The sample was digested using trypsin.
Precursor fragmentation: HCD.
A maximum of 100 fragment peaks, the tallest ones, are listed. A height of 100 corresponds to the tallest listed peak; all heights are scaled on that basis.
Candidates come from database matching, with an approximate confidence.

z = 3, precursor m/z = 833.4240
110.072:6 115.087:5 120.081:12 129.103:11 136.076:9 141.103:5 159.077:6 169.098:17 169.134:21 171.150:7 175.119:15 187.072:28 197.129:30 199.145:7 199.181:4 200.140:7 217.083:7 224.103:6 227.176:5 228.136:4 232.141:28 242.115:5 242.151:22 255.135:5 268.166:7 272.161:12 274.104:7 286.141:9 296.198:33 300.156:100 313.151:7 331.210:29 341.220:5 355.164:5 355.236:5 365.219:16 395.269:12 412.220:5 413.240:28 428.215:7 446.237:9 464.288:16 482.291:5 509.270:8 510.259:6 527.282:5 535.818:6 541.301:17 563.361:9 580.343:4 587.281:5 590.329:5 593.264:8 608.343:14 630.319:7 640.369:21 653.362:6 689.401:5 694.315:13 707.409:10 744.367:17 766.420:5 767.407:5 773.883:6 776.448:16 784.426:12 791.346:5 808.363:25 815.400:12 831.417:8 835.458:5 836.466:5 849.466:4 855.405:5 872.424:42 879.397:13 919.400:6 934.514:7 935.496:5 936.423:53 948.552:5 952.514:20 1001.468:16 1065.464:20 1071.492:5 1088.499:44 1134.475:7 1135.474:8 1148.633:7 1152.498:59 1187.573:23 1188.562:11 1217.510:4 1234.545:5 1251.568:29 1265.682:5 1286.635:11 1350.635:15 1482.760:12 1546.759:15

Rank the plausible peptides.
DAILQVGSPAPVVVSEGANTM[Oxidation]DVGR, 99%

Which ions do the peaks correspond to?
| m/z | ion |
|---|---|
| 141.103 | int(PA-CO) |
| 159.077 | a2 |
| 169.098 | int(PA) |
| 169.134 | int(PV-CO) |
| 171.150 | int(VV-CO) |
| 175.119 | y1 |
| 187.072 | b2 |
| 197.129 | int(PV) |
| 199.145 | int(VV) |
| 199.181 | int(IL-CO) |
| 200.140 | int(QV-CO) |
| 217.083 | int(SE) |
| 224.103 | int(GSP-H2O) |
| 227.176 | int(IL) |
| 228.136 | int(QV) |
| 232.141 | y2 |
| 242.115 | int(GSP) |
| 242.151 | int(LQ) |
| 268.166 | int(APV) |
| 272.161 | a3 |
| 274.104 | int(SEG) |
| 296.198 | int(PVV) |
| 300.156 | b3 |
| 313.151 | int(GSPA) |
| 331.210 | y3 |
| 341.220 | int(LQV) |
| 355.236 | int(ILQ) |
| 365.219 | int(PAPV) |
| 395.269 | int(PVVV) |
| 413.240 | b4 |
| 446.237 | y4 |
| 464.288 | int(PAPVV) |
| 541.301 | b5 |
| 563.361 | int(PAPVVV) |
| 630.319 | y6-CH4SO |
| 640.369 | b6 |
| 694.315 | y6 |
| 744.367 | y7-CH4SO |
| 773.883 | y15^2 |
| 784.426 | b8 |
| 808.363 | y7 |
| 815.400 | y8-CH4SO |
| 872.424 | y9-CH4SO |
| 879.397 | y8 |
| 919.400 | y9-NH3 |
| 936.423 | y9 |
| 952.514 | b10 |
| 1001.468 | y10-CH4SO |
| 1065.464 | y10 |
| 1088.499 | y11-CH4SO |
| 1135.474 | y11-NH3 |
| 1148.633 | b12 |
| 1152.498 | y11 |
| 1187.573 | y12-CH4SO |
| 1234.545 | y12-NH3 |
| 1251.568 | y12 |
| 1286.635 | y13-CH4SO |
| 1350.635 | y13 |
| 1482.760 | y15-CH4SO |
| 1546.759 | y15 |

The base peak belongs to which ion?
At m/z 300.156 the ion is b3, which denotes the first 3 residues (DAI), charge 1+.

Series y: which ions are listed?
y1, y2, y3, y4, y6, y7, y8, y9, y10, y11, y12, y13 and y15.

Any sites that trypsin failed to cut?
No missed sites.

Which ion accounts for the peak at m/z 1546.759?
That's y15 at m/z 1546.759, in other words the last 15 residues (PVVVSEGANTMDVGR), charge 1+.